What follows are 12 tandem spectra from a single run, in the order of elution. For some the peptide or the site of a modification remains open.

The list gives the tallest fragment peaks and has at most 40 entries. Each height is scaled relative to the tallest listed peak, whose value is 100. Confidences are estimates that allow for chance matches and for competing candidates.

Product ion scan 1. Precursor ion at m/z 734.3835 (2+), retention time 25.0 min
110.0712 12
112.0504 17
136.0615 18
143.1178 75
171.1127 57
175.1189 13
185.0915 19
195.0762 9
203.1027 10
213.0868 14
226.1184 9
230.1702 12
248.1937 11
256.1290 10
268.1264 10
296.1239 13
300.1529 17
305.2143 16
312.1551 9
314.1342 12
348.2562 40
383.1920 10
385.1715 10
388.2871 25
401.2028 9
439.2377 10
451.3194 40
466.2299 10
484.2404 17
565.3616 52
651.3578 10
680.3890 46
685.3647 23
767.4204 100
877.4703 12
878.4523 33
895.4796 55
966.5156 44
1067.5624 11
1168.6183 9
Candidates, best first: no reliable match

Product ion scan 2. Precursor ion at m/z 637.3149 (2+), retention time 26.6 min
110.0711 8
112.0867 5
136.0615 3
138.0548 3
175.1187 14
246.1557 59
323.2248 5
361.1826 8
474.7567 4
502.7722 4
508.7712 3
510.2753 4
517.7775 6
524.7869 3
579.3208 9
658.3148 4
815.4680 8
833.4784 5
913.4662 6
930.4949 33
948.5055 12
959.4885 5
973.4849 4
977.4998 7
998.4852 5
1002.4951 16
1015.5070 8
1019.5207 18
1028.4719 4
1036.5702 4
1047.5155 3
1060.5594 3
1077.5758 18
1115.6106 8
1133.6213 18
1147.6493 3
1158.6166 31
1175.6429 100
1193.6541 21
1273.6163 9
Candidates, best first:
#1 (tmtpro)-GRS(ph)LDDAR - 85%
Ions assigned: [(112.0867, "imm R-17"), (175.1187, "y1"), (246.1557, "y2"), (361.1826, "y3"), (658.3148, "y6-98"), (815.4680, "b5-98"), (930.4949, "b6-98"), (1028.4719, "b6"), (1273.6163, "precursor")]

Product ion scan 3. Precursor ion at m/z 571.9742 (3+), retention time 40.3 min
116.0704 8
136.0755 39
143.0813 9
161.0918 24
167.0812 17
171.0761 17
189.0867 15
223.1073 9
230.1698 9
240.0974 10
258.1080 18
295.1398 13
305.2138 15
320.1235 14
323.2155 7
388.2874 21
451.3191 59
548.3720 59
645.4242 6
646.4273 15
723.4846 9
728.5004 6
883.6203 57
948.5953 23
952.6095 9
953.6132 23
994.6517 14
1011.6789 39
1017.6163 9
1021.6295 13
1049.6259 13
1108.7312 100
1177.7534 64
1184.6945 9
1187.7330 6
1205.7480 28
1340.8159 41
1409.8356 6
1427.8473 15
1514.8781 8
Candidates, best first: unknown

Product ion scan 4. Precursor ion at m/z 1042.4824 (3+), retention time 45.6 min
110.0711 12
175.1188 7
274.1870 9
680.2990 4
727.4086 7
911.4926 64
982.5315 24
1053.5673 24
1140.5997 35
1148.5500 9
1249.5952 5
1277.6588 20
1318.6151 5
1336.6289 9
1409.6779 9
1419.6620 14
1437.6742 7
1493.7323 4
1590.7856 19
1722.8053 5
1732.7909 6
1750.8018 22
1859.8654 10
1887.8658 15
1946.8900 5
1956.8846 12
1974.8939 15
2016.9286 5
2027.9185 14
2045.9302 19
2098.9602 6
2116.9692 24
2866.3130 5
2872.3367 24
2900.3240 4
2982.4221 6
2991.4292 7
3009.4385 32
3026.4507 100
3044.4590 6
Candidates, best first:
#1 (tmtpro)-SRDES(ph)ASETSTPSEHSAAPSPQVEVR - 30%
#2 (tmtpro)-S(ph)RDESASETSTPSEHSAAPSPQVEVR - 25%
#3 (tmtpro)-SRDESAS(ph)ETSTPSEHSAAPSPQVEVR - 20%
#4 (tmtpro)-SRDESASETST(ph)PSEHSAAPSPQVEVR - 10%
The peaks do not settle the modification site.
Ions assigned (first sequence): [(110.0711, "imm H"), (175.1188, "y1"), (274.1870, "y2"), (727.4086, "y6"), (911.4926, "y8"), (982.5315, "y9"), (1053.5673, "y10"), (1140.5997, "y11"), (1148.5500, "b8-98"), (1249.5952, "b9-98"), (1277.6588, "y12"), (1318.6151, "y25-98^2"), (1336.6289, "b10-98"), (1437.6742, "b11-98"), (1493.7323, "y14"), (1590.7856, "y15"), (1750.8018, "b14-98"), (1887.8658, "b15-98"), (1974.8939, "b16-98"), (2045.9302, "b17-98"), (2116.9692, "b18-98")]

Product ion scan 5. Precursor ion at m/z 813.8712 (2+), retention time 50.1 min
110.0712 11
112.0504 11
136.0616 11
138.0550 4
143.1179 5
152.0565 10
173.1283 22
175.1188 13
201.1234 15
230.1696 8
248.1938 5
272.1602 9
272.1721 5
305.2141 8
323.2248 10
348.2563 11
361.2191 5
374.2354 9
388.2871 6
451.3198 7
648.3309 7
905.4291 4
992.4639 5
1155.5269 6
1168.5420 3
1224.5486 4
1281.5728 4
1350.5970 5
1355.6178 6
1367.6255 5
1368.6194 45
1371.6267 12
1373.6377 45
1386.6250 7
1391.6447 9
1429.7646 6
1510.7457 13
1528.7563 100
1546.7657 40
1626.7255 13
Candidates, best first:
#1 (tmtpro)-S(ph)YSAGEASEVSR - 90%
Ions assigned: [(175.1188, "y1"), (305.2141, "intact tag"), (361.2191, "y3"), (648.3309, "y6"), (905.4291, "y9"), (992.4639, "y10"), (1155.5269, "y11"), (1168.5420, "b9-98"), (1626.7255, "precursor")]

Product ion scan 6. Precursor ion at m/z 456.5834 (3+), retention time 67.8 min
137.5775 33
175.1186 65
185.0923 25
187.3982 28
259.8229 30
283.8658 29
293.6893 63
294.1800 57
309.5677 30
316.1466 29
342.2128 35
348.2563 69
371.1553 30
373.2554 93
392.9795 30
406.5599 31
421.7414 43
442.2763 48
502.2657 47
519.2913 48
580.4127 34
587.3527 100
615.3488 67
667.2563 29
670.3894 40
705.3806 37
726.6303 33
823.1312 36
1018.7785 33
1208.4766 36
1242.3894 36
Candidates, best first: unidentified

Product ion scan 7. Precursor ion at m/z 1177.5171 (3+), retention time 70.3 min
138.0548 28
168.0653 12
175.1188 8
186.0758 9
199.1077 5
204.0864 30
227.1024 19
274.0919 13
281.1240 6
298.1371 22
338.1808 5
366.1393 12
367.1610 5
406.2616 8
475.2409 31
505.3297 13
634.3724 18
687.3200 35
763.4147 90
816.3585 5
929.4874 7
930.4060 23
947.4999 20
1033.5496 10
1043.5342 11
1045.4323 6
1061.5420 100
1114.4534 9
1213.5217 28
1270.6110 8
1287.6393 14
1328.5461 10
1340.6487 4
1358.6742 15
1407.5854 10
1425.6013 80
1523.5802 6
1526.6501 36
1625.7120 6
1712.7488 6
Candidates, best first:
#1 (tmtpro)-TVEEPSNPEASSSTSVTPDVS(ph)DNEPDHYR - 99%
Ions assigned: [(175.1188, "y1"), (199.1077, "int. TP"), (227.1024, "int. EP"), (298.1371, "int. PEA"), (338.1808, "y2"), (406.2616, "b1"), (475.2409, "y3"), (505.3297, "b2"), (634.3724, "b3"), (687.3200, "y5"), (763.4147, "b4"), (816.3585, "y6"), (929.4874, "b6-18"), (930.4060, "y7"), (947.4999, "b6"), (1033.5496, "a7"), (1043.5342, "b7-18"), (1045.4323, "y8"), (1061.5420, "b7"), (1114.4534, "y9-98"), (1213.5217, "y10-98"), (1270.6110, "b9-17"), (1287.6393, "b9"), (1328.5461, "y11-98"), (1358.6742, "b10"), (1425.6013, "y12-98"), (1523.5802, "y12"), (1526.6501, "y13-98"), (1625.7120, "y14-98"), (1712.7488, "y15-98")]

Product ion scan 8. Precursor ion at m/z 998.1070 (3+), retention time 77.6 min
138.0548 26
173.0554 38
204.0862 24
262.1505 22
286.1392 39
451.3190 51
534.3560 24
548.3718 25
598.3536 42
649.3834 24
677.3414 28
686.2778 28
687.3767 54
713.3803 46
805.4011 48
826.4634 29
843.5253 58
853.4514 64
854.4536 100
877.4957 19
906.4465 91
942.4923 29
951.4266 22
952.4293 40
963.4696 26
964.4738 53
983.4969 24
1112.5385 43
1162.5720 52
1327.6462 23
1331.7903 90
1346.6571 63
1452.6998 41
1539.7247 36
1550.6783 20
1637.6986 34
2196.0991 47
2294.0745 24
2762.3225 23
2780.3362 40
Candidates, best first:
#1 (tmtpro)-EENQTGPTTT(ph)PS(ph)DTQDLDM(ox)K(tmtpro) - 20%
#2 (tmtpro)-EENQTGPT(ph)TT(ph)PSDTQDLDM(ox)K(tmtpro) - 15%
#3 (tmtpro)-EENQTGPTT(ph)T(ph)PSDTQDLDM(ox)K(tmtpro) - 15%
#4 (tmtpro)-EENQTGPTTT(ph)PSDT(ph)QDLDM(ox)K(tmtpro) - 10%
The peaks do not settle the modification site.
Ions assigned (first sequence): [(451.3190, "y1"), (534.3560, "y2-64"), (598.3536, "y2"), (649.3834, "y3-64"), (677.3414, "b3"), (713.3803, "y3"), (805.4011, "b4"), (826.4634, "y4"), (877.4957, "y5-64"), (906.4465, "b5"), (963.4696, "b6")]

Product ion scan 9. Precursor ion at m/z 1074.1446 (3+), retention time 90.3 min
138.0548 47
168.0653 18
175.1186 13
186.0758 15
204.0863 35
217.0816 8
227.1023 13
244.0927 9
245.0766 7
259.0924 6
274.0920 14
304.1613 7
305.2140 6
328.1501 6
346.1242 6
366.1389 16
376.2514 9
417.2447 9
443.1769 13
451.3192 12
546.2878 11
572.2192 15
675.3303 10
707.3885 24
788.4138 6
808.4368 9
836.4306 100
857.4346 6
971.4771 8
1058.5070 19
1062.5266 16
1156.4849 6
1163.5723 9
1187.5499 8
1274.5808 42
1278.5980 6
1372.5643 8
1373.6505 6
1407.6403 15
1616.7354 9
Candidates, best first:
#1 (tmtpro)-ATTEEPETDEVDQVSESNS(ph)IEELER - 98%
Ions assigned: [(175.1186, "y1"), (217.0816, "int. TD"), (227.1023, "int. EP"), (244.0927, "int. DQ"), (245.0766, "int. DE"), (259.0924, "int. EE"), (304.1613, "y2"), (305.2140, "intact tag"), (328.1501, "int. PET"), (346.1242, "int. ETD"), (376.2514, "b1"), (417.2447, "y3"), (443.1769, "int. PETD"), (546.2878, "y4"), (572.2192, "int. PETDE"), (675.3303, "y5"), (707.3885, "b4"), (788.4138, "y6"), (808.4368, "a5"), (836.4306, "b5"), (857.4346, "y7-98"), (971.4771, "y8-98"), (1058.5070, "y9-98"), (1062.5266, "b7"), (1156.4849, "y9"), (1163.5723, "b8"), (1187.5499, "y10-98"), (1274.5808, "y11-98"), (1278.5980, "b9"), (1372.5643, "y11"), (1373.6505, "y12-98"), (1407.6403, "b10"), (1616.7354, "y14-98")]

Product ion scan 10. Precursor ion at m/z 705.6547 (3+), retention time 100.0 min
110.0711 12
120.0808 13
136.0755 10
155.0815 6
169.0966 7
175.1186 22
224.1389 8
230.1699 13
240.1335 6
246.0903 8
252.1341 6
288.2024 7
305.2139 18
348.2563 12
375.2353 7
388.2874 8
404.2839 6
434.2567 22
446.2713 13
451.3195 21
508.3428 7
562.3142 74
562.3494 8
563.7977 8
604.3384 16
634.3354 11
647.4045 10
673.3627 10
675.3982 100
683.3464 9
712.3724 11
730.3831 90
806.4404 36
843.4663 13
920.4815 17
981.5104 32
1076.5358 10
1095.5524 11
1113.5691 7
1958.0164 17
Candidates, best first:
#1 (tmtpro)-EQLMNSS(ph)LGS(ph)GTASLR - 60%
#2 (tmtpro)-EQLMNS(ph)SLGS(ph)GTASLR - 40%
The peaks do not settle the modification site.
Ions assigned (first sequence): [(175.1186, "y1"), (246.0903, "int. MN"), (288.2024, "y2"), (305.2139, "intact tag"), (375.2353, "y3"), (434.2567, "b1"), (446.2713, "y4"), (562.3142, "b2"), (604.3384, "y6"), (647.4045, "a3"), (673.3627, "y7-98"), (675.3982, "b3"), (730.3831, "y8-98"), (806.4404, "b4"), (843.4663, "y9-98"), (920.4815, "b5"), (1076.5358, "b7-98")]

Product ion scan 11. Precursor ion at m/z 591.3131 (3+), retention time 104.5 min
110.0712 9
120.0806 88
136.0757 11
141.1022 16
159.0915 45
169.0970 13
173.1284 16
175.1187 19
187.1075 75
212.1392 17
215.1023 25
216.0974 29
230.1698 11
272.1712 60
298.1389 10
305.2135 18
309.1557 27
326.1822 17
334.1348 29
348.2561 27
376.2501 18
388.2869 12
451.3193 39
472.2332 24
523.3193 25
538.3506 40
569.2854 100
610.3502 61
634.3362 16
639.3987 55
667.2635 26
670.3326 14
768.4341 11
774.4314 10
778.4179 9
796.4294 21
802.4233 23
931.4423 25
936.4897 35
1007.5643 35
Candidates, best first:
#1 (tmtpro)-AFSWAS(ph)VTSK(tmtpro) - 98%
Ions assigned: [(120.0806, "imm F"), (159.0915, "imm W"), (305.2135, "intact tag"), (348.2561, "a1"), (376.2501, "b1"), (451.3193, "y1"), (523.3193, "b2"), (538.3506, "y2"), (610.3502, "b3"), (639.3987, "y3"), (768.4341, "a4"), (778.4179, "b4-18"), (796.4294, "b4"), (936.4897, "b6-98")]

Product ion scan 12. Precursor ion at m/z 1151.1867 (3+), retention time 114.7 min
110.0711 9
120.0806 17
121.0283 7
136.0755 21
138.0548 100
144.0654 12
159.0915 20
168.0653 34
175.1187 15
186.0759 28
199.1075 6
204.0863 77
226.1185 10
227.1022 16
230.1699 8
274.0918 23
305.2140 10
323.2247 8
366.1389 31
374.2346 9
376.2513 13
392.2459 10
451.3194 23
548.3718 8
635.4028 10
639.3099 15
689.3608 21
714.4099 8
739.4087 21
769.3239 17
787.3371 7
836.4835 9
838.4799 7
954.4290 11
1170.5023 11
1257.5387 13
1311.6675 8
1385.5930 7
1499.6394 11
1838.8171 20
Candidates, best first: not identified

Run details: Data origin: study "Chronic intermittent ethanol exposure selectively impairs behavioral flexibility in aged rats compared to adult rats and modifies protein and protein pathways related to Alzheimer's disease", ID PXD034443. The sample analysed here came from Rattus norvegicus. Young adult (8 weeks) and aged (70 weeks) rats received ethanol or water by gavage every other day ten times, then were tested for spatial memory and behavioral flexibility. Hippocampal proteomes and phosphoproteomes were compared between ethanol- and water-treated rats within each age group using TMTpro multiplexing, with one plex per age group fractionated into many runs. Sample details: material: hippocampus; time: aged (70 weeks old at start); extract: phosphopeptide enrichment; tmt mix: ethanol gavage and water gavage rats; fraction: 11. Proteolytic enzyme: trypsin. For these measurements the instrument was Q Exactive HF.